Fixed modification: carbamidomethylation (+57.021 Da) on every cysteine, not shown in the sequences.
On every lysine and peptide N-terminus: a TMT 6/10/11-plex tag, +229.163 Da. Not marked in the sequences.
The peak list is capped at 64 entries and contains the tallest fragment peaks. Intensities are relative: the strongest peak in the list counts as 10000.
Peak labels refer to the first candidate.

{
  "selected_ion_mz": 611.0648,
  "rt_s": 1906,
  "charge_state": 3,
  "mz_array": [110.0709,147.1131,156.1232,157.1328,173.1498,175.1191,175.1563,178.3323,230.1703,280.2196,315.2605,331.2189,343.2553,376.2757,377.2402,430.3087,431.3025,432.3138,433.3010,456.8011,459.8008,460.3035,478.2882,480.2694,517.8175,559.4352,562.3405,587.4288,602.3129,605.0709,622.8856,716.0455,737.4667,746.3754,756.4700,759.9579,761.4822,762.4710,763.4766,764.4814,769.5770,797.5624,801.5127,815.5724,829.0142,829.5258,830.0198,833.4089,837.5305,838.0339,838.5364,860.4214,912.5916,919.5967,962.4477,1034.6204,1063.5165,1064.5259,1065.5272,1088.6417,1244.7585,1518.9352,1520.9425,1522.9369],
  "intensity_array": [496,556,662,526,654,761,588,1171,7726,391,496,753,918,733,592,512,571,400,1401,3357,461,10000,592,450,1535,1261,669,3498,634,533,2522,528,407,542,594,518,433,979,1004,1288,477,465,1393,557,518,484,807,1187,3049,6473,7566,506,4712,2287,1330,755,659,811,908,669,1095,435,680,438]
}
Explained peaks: 460.30 y4++; 230.17 cleaved tag; 912.59 b4; 587.43 b1; 456.80 b4++; 622.89 y7++; 919.60 y4; 517.82 y5++; 433.30 y2; 559.44 a1; 1244.76 y7; 1034.62 y5; 376.28 y1; 562.34 y3; 605.07 precursor-H2O+++; 769.58 a3; 797.56 b3
Match: KPLN(+0.98)KEGK [high, 99%]
Modifications: deamidation on N4; Elemental formula: C72[13C]16H151N15[15N]4O21; Explained intensity: 48%; Protein match: Small ribosomal subunit protein eS6 (RPS6, P62753); Order taken from the database: P2-L3

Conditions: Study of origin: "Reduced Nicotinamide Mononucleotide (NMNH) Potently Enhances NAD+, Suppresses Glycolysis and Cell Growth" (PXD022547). The sample is from Homo sapiens. Sample details: material: cultured cells. Protein cleavage by trypsin. Peptides were fragmented with HCD and the spectra were recorded on Orbitrap Fusion Lumos.